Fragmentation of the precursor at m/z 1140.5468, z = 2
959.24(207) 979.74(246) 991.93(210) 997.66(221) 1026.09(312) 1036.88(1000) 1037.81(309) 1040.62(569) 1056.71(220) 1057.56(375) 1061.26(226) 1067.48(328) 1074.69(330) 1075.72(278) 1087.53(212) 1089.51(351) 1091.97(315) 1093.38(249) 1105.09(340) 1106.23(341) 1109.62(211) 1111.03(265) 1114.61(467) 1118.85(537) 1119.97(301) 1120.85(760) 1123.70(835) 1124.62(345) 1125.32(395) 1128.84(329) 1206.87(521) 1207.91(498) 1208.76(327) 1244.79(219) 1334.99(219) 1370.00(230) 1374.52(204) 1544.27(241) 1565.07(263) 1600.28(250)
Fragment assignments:
1036.88 → y9
1206.87 → y11
1370.00 → y12
1074.69 → b9
1244.79 → b11
1056.71 → b9-18
1037.81 → y9+i
1075.72 → b9+i
1207.91 → y11+i
Assignment: DSLM(ox)YGDLYGITQEAATIFR [60%] / something unlisted [40%]
Neutral mass: 2279.079 Da

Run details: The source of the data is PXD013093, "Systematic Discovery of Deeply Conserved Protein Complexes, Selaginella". Organism(s): Selaginella moellendorffii. Sample conditions: run type: fraction series; material: green tissue; extract: native protein extract, size exclusion chromatography; fraction: SEC fraction 05. Digested with trypsin. The measurements were made on Orbitrap Fusion Lumos. MS2 resolution: low (0.5 m/z tolerance).